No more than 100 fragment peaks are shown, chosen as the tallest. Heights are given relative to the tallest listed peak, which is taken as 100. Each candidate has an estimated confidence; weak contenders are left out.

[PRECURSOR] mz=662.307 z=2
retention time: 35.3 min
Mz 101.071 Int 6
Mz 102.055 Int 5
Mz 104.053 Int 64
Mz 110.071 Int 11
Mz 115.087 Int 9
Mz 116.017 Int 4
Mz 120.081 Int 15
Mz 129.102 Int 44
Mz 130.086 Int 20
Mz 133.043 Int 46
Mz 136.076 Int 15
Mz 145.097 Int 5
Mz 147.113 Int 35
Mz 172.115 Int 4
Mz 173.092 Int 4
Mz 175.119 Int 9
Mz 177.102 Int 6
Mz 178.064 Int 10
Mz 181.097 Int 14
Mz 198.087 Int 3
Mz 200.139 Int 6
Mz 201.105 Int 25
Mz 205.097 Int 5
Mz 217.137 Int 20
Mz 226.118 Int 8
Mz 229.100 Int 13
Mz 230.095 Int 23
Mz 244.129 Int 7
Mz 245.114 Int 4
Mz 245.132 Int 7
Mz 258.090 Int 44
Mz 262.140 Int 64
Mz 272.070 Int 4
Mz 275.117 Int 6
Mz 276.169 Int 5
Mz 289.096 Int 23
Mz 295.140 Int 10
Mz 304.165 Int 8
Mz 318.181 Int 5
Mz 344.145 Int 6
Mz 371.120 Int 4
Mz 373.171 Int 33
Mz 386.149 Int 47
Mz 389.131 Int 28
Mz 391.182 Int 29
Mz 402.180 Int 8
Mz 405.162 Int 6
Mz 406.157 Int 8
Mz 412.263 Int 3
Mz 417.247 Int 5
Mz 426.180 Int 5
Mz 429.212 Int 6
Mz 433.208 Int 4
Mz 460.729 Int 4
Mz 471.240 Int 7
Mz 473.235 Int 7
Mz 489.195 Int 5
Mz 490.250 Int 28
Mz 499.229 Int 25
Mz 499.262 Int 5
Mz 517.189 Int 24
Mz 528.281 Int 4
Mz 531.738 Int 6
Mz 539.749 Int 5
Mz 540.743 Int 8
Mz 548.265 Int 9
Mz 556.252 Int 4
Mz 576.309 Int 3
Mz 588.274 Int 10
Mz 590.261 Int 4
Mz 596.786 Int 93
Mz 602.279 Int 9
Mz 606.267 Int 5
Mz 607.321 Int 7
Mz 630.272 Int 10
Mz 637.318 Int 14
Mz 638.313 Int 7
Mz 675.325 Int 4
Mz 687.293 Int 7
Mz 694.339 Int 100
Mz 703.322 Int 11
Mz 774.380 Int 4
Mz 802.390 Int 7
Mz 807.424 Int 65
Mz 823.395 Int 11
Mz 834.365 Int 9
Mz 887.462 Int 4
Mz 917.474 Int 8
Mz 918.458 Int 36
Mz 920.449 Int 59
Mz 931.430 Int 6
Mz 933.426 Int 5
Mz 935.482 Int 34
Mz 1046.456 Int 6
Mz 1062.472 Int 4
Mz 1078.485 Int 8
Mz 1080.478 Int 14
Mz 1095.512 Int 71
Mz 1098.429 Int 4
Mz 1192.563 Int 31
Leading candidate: MPC[Carbamidomethyl]QIGFVEDK (firm, 99%)
Modifications: carbamidomethylation on C3; Intensity explained: 77%; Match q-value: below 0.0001; Neutral mass: 1322.599 Da; Residues whose order the peaks leave open: none
Ion assignments: 101.071 [Imm-Q] | 102.055 [Imm-E] | 104.053 [Imm-M] | 120.081 [Imm-F] | 129.102 [y1-H2O] | 130.086 [y1-NH3] | 133.043 [Imm-C(cam)] | 147.113 [y1] | 177.102 [internal-GF-CO] | 201.105 [a2] | 205.097 [internal-GF] | 229.100 [b2] | 230.095 [internal-PC[Carbamidomethyl]-CO] | 244.129 [y2-H2O] | 245.114 [y2-NH3] | 258.090 [internal-PC[Carbamidomethyl]] | 262.140 [y2] | 289.096 [internal-C[Carbamidomethyl]Q] | 304.165 [internal-GFV] | 318.181 [internal-IGF] | 344.145 [internal-VED] | 371.120 [b3-H2O] | 373.171 [y3-H2O] | 386.149 [internal-PC[Carbamidomethyl]Q] | 389.131 [b3] | 391.182 [y3] | 402.180 [internal-C[Carbamidomethyl]QI] | 417.247 [internal-IGFV] | 433.208 [internal-GFVE] | 489.195 [a4] | 490.250 [y4] | 499.229 [internal-PC[Carbamidomethyl]QI] | 517.189 [b4] | 539.749 [y9-NH3 2+] | 548.265 [y9 2+] | 556.252 [internal-PC[Carbamidomethyl]QIG] | 588.274 [y10-NH3 2+] | 596.786 [y10 2+] | 602.279 [a5] | 630.272 [b5] | 637.318 [y5] | 687.293 [b6] | 694.339 [y6] | 703.322 [internal-PC[Carbamidomethyl]QIGF] | 807.424 [y7] | 834.365 [b7] | 917.474 [y8-H2O] | 918.458 [y8-NH3] | 933.426 [b8] | 935.482 [y8] | 1062.472 [b9] | 1078.485 [y9-NH3] | 1095.512 [y9] | 1192.563 [y10]

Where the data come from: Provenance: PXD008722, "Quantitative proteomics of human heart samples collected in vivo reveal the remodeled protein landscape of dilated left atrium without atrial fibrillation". Taxonomy: Homo sapiens. Conditions of this sample: material: right atrium biopsy; clinical group: mitral valve regurgitation; fraction: 6. Protease used: trypsin. Spectra were acquired by HCD fragmentation; the instrument was Q Exactive.